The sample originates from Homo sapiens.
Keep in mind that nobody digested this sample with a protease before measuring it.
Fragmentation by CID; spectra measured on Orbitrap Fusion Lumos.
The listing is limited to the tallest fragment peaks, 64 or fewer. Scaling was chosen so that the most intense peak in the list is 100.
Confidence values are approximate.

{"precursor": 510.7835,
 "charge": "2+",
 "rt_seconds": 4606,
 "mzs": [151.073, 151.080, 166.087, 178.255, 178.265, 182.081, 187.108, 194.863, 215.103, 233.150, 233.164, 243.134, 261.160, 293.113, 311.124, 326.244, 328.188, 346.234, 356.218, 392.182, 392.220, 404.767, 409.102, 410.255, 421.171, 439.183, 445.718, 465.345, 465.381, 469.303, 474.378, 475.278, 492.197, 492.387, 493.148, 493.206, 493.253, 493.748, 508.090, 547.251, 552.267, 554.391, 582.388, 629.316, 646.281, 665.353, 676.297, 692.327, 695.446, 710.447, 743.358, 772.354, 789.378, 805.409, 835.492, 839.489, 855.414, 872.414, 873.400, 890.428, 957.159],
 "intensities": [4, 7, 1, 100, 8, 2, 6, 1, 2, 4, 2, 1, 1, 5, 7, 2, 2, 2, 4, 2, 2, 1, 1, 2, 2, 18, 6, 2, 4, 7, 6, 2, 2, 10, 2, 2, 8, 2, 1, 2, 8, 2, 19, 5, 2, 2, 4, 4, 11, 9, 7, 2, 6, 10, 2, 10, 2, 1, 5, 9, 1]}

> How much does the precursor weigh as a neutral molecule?
1019.552 Da, i.e. (m/z − 1.00728) × 2.

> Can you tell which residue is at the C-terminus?
Tyrosine, i.e. Y.

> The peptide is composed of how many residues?
The peptide is 8 residues long.

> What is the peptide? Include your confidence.
1) IEILLQEY [very high]

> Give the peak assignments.
182.081 is y1; 243.134 is b2; 293.113 is y2-H2O; 311.124 is y2; 356.218 is b3; 421.171 is y3-H2O; 439.183 is y3; 469.303 is b4; 552.267 is y4; 554.391 is a5; 582.388 is b5; 665.353 is y5; 710.447 is b6; 839.489 is b7

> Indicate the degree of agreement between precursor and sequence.
From the calculated m/z, 510.7842, an error of -1.4 ppm follows.

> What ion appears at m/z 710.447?
The ion at m/z 710.447 is b6, corresponding to the first 6 residues (IEILLQ), charge 1+.

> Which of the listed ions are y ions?
y1, y2, y3, y4 and y5.

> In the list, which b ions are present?
b2, b3, b4, b5, b6 and b7.